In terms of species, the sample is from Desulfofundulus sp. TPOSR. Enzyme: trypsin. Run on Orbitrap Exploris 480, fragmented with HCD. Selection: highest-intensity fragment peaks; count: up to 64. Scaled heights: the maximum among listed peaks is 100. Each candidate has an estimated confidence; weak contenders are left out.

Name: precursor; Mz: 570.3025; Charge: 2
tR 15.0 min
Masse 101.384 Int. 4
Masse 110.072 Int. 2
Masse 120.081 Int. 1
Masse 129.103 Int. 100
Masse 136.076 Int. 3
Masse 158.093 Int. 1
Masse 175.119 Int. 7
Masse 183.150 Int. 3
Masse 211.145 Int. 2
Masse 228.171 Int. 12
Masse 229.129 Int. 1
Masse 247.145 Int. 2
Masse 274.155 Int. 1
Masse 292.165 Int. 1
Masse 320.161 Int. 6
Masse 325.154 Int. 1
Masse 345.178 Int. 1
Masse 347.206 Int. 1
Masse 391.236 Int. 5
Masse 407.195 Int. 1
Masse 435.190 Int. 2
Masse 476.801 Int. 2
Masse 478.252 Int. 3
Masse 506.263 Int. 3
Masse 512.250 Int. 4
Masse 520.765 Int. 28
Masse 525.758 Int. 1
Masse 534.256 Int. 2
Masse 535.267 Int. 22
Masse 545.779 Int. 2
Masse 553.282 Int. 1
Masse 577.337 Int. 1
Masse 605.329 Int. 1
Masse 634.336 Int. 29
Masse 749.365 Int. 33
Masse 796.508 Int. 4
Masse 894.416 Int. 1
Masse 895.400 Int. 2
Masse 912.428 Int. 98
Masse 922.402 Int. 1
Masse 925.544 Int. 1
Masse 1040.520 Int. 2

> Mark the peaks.
175.119 = y1+ | 347.206 = y3+ | 535.267 = y5+ | 634.336 = y6+ | 749.365 = y7+ | 912.428 = y8+ | 1040.520 = y9+ | 520.765 = y9++ | 228.171 = b2+ | 391.236 = b3+ | 506.263 = b4+ | 605.329 = b5+ | 158.093 = y1-NH3+ | 894.416 = y8-H2O+ | 895.400 = y8-NH3+ | 512.250 = y9-NH3++ | 211.145 = b2-NH3+ | 577.337 = a5+ | 292.165 = int(KY) | 407.195 = int(KYD) | 435.190 = int(YDVG) | 136.076 = Y immonium

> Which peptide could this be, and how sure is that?
VKYDVGMATR, almost certain

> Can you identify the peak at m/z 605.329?
Peak m/z 605.329 -> b5+: the first 5 residues (VKYDV), charge 1+.